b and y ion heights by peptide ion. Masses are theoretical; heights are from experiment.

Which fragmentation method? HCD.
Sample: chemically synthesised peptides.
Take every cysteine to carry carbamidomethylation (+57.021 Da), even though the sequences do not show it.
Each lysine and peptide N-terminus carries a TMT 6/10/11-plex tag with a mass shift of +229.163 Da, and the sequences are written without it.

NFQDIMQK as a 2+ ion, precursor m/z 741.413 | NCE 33
344.213 43.0 b1, 376.276 38.0 y1, 491.282 23.0 b2, 504.334 26.0 y2, 619.340 21.0 b3, 635.375 40.0 y3
734.367 100.0 b4, 748.459 64.0 y4, 847.451 31.0 b5, 863.486 25.0 y5, 978.492 21.0 b6, 991.544 18.0 y6
1106.550 16.0 b7, 1138.613 24.0 y7

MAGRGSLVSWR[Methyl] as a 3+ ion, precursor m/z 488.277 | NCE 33
189.135 10.0 y1, 323.189 5.0 b4(2+), 351.700 1.0 b5(2+), 361.211 2.0 b1, 375.214 1.0 y2, 432.248 2.0 b2
451.758 2.0 b7(2+), 462.246 9.0 y3, 489.269 100.0 b3, 501.292 2.0 b8(2+), 544.808 6.0 b9(2+), 551.809 3.0 y10(2+)
561.314 7.0 y4, 637.847 2.0 b10(2+), 674.398 2.0 y5, 818.452 3.0 y7

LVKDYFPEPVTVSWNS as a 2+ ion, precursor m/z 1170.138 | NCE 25
220.093 8.0 y2, 343.254 4.0 b1, 406.172 9.0 y3, 442.323 6.0 b2, 493.204 11.0 y4, 592.273 6.0 y5
693.320 16.0 y6, 725.921 21.0 b8(2+), 774.447 5.0 b9(2+), 799.581 7.0 b3, 823.982 45.0 b10(2+), 874.505 46.0 b11(2+)
889.441 33.0 y8, 914.608 31.0 b4, 924.040 100.0 b12(2+), 967.556 69.0 b13(2+), 1018.484 1.0 y9, 1060.595 16.0 b14(2+)
1077.671 14.0 b5, 1115.537 28.0 y10, 1117.617 52.0 b15(2+), 1224.739 38.0 b6, 1262.605 5.0 y11, 1425.668 5.0 y12
1450.835 19.0 b8, 1646.956 6.0 b10

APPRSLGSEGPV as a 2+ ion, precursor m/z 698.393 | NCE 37
215.139 61.0 y2, 272.160 25.0 y3, 301.207 100.0 b1, 398.260 6.0 b2, 454.779 3.0 b7(2+), 498.295 6.0 b8(2+)
548.293 15.0 y11(2+), 562.817 58.0 b9(2+), 591.327 22.0 b10(2+), 639.854 15.0 b11(2+), 901.474 4.0 y9, 995.584 3.0 b8
998.527 11.0 y10, 1095.579 83.0 y11, 1124.626 9.0 b9, 1181.648 11.0 b10

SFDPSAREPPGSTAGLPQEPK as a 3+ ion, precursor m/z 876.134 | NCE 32
317.202 8.0 b1, 376.276 5.0 y1, 414.245 22.0 y5(2+), 464.271 4.0 b2, 470.787 1.0 y6(2+), 473.328 69.0 y2
495.764 5.0 b7(2+), 560.285 17.0 b8(2+), 579.298 100.0 b3, 602.371 10.0 y3, 608.812 2.0 b9(2+), 729.365 2.0 b12(2+)
730.430 3.0 y4, 754.420 7.0 y13(2+), 763.382 2.0 b5, 779.889 3.0 b13(2+), 815.407 6.0 b14(2+), 827.482 47.0 y5
834.419 1.0 b6, 843.918 23.0 b15(2+), 900.460 30.0 b16(2+), 940.567 1.0 y6, 948.986 1.0 b17(2+), 997.588 3.0 y7
1013.016 4.0 b18(2+), 1024.552 63.0 y18(2+), 1068.625 2.0 y8, 1077.537 11.0 b19(2+), 1082.066 1.0 y19(2+), 1119.563 2.0 b8
1507.832 2.0 y13

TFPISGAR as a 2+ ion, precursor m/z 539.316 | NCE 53
175.119 76.0 y1, 246.156 5.0 y2, 303.178 8.0 y3, 331.218 84.0 b1, 390.210 14.0 y4, 478.286 100.0 b2
503.294 5.0 y5, 575.339 3.0 b3, 600.346 13.0 y6, 688.423 3.0 b4, 747.415 3.0 y7, 775.455 1.0 b5

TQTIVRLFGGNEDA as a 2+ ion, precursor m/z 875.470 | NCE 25
331.218 11.0 b1, 459.276 7.0 b2, 560.324 6.0 b3, 562.210 3.0 y6, 594.869 5.0 b8(2+), 623.379 4.0 b9(2+)
651.890 3.0 b10(2+), 673.408 7.0 b4, 709.279 4.0 y7, 772.477 7.0 b5, 773.433 23.0 b12(2+), 830.946 100.0 b13(2+)
928.578 5.0 b6, 978.464 4.0 y9, 1077.532 4.0 y10, 1188.730 4.0 b8